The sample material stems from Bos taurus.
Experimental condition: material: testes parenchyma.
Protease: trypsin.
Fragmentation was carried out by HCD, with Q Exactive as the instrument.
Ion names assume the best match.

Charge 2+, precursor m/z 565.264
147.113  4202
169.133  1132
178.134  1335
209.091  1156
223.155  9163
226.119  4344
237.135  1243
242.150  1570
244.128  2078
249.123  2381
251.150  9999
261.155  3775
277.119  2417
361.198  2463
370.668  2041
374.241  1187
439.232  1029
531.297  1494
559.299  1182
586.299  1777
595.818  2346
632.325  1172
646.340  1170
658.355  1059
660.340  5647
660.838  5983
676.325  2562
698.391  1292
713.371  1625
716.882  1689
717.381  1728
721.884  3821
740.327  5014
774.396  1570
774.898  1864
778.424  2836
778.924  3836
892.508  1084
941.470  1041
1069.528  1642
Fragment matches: y6 = 740.327 | y1 = 147.113 | b2 = 277.119 | a2 = 249.123 | y2-H2O = 244.128 | y6 2+ = 370.668
Suggested sequence: EFIPYM[Oxidation]ADK - 0.90
Molecular formula: C52H76N10O16S | Bond coverage: 3 of 8 | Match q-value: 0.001 | Neutral mass: 1128.513 Da | Residues whose order the peaks leave open: E1-F2, P4-D8